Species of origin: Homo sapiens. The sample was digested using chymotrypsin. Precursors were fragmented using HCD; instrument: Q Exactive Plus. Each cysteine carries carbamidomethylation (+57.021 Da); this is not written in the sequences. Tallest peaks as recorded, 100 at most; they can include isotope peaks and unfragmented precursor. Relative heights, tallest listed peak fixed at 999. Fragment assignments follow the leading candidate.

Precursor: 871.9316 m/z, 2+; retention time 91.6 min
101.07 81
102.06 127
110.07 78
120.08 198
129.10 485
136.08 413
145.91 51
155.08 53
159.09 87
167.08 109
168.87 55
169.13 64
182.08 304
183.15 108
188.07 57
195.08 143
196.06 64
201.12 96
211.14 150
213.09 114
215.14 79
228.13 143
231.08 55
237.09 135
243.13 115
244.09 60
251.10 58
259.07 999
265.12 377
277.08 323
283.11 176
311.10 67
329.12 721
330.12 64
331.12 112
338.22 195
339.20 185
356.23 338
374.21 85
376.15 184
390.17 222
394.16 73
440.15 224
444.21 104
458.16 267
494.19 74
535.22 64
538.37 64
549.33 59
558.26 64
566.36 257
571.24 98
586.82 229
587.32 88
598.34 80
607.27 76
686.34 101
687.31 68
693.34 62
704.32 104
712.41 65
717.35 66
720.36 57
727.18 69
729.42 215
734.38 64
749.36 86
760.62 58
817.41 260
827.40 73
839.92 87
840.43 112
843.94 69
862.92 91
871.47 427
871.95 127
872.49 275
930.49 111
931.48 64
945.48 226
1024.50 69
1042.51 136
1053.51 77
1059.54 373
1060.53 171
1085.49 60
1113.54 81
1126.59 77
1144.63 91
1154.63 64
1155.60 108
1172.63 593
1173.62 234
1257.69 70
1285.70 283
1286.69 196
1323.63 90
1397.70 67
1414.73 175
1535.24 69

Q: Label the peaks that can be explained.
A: 182.08: y1 +Y, 329.12: y2 +M[+15.9949], 458.16: y3 +E, 571.24: y4 +I, 356.23: b3 +KNL, 566.36: b5 +PI, 729.42: b6 +Y, 945.48: b8 +SE, 1059.54: b9 +N, 1172.63: b10 +I, 586.82: b10²⁺, 1285.70: b11 +I, 1414.73: b12 +E, 265.12: y2-CH4SO, 311.10: y2-H2O, 394.16: y3-CH4SO, 440.15: y3-H2O, 1323.63: y11-CH4SO, 338.22: b3-H2O, 339.20: b3-NH3, 549.33: b5-NH3, 712.41: b6-NH3, 1042.51: b9-NH3, 1154.63: b10-H2O, 1155.60: b10-NH3, 1397.70: b12-NH3, 538.37: a5, 1144.63: a10, 862.92: prec-H2O²⁺, 331.12: int(SEN), 374.21: int(PIY), 390.17: int(IEM[+15.9949]), 444.21: int(SENI), 494.19: int(YSEN), 704.32: int(PIYSEN), 102.06: E immonium, 136.08: Y immonium, 330.12: y2+i, 587.32: b10²⁺+i

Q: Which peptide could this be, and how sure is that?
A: KNLPIYSENIIEM[+15.9949]Y (very strong)

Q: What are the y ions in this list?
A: y1, y2, y3 and y4.